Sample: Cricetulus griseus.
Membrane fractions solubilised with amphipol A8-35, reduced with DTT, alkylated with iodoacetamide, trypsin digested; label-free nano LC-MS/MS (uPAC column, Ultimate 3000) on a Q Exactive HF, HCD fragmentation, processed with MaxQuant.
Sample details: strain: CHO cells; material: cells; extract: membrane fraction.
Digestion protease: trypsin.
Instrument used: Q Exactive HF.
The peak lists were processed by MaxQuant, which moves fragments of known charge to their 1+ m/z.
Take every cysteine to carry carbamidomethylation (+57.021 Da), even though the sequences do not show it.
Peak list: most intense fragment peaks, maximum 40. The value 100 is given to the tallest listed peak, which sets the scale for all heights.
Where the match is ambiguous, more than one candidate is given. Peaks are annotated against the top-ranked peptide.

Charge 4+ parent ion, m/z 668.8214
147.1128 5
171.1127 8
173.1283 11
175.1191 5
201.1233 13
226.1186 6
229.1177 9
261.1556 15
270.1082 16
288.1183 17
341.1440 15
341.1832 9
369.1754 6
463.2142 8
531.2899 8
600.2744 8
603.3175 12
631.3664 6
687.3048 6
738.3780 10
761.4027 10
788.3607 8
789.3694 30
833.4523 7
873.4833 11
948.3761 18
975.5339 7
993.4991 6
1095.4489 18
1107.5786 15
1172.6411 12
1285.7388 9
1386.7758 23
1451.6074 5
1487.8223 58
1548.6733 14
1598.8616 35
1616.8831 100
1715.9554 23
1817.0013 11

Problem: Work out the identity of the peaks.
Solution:
147.1128,y1
261.1556,y2
463.2142,y4
600.2744,y5
687.3048,y6
948.3761,y8
1095.4489,y9
1548.6733,y14
171.1127,b2
738.3780,b7
341.1832,b4-18
833.4523,b8-18
226.1186,internal-PAG
341.1440,internal-PAGD

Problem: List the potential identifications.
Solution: {"LGSTIEHISVSPAGDLFCTSHSDNK": "99%"}

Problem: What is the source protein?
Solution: WD repeat-containing protein 75 (H671_2g7111, A0A061ID83), residues 288 to 312; number of other genes with the same peptide: 1.

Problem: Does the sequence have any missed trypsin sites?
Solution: Count: 0.

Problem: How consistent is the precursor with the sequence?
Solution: Expected m/z 668.8210; deviation +0.6 ppm.

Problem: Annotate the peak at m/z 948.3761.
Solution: Ion y8 is the peak at m/z 948.3761: the last 8 residues (CTSHSDNK), charge 1+.